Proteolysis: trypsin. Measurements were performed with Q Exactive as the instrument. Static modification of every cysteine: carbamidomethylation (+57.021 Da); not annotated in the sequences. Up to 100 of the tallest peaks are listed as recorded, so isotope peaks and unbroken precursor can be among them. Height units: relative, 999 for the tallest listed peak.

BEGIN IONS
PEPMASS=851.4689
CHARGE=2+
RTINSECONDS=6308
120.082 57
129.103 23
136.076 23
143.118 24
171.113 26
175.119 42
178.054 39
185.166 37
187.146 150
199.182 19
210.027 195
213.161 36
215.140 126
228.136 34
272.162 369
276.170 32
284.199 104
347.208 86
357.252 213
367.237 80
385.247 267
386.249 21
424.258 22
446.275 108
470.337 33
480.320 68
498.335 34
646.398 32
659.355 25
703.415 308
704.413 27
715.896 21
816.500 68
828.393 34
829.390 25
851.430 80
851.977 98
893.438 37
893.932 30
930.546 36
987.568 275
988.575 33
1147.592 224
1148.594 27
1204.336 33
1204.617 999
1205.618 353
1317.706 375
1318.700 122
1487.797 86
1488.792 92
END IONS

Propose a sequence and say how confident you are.
TLGLIGCGNIGSIVATR (99%)

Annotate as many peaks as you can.
  175.12 y1
  276.17 y2
  347.21 y3
  446.28 y4
  646.40 y6
  703.42 y7
  816.50 y8
  930.55 y9
  987.57 y10
  1147.59 y11
  1204.62 y12
  1317.71 y13
  659.36 y13^2+
  715.90 y14^2+
  1487.80 y15
  215.14 b2
  272.16 b3
  385.25 b4
  498.34 b5
  367.24 b4-H2O
  480.32 b5-H2O
  187.15 a2
  357.25 a4
  470.34 a5
  143.12 int LG-CO
  171.11 int LG
  185.17 int IV-CO
  213.16 int IV
  228.14 int NI
  284.20 int LGL
  386.25 b4 13C
  704.41 y7 13C
  988.58 y10 13C
  1148.59 y11 13C
  1205.62 y12 13C
  1318.70 y13 13C
  1488.79 y15 13C

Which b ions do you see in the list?
b2, b3, b4 and b5.

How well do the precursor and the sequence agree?
Theory gives m/z 851.4694; the error is then -0.6 ppm.

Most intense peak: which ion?
Assignment for m/z 1204.617: y12, i.e. the last 12 residues (GCGNIGSIVATR), charge 1+.

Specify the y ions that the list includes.
y1, y2, y3, y4, y6, y7, y8, y9, y10, y11, y12, y13, y14 and y15.